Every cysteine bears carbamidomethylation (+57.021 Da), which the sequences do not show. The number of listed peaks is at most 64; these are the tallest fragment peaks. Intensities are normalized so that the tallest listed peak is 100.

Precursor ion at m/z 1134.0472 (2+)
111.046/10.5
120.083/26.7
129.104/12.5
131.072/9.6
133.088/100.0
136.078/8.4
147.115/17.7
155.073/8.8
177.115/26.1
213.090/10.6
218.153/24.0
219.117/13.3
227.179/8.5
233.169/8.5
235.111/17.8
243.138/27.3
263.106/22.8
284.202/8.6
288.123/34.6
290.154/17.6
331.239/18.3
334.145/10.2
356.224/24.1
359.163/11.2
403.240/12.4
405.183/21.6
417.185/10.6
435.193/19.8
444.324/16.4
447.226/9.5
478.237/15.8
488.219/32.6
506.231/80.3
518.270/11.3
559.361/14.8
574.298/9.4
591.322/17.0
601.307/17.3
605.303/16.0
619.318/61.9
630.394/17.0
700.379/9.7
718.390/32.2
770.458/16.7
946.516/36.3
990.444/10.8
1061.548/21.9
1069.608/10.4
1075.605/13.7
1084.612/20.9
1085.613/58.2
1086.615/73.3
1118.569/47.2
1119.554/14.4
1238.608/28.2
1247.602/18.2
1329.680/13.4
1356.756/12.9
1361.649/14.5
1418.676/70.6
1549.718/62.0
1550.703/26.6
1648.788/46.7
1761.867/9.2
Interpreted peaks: y1 at 147.115, y2 at 218.153, y3 at 331.239, y4 at 444.324, y6 at 630.394, y9 at 946.516, y10 at 1061.548, y11 at 1118.569, y12 at 1247.602, y13 at 1361.649, y14 at 1418.676, y15 at 1549.718, y16 at 1648.788, y17 at 1761.867, b3 at 288.123, b4 at 435.193, b5 at 506.231, b6 at 619.318, b7 at 718.390, y1-H2O at 129.104, b4-H2O at 417.185, b5-H2O at 488.219, b6-H2O at 601.307, b7-H2O at 700.379, a5 at 478.237, a6 at 591.322, AF internal at 219.117, LL internal at 227.179, AIV internal at 284.202, AFA internal at 290.154, DAF internal at 334.145, AFAI internal at 403.240, DAFA internal at 405.183, immonium F at 120.083
Peptide candidates:
  TDAFAIVMGNEGN[+0.9840]GMQADLLAK (prob. 0.99)
Precursor mass error: +8.3 ppm; Bond coverage: 16 of 21; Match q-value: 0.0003; Precursor neutral mass: 2266.080 Da

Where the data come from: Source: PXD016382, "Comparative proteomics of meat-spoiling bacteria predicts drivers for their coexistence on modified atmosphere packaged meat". Digestion was done with trypsin. Instrument: Q Exactive HF-X (fragmentation by HCD).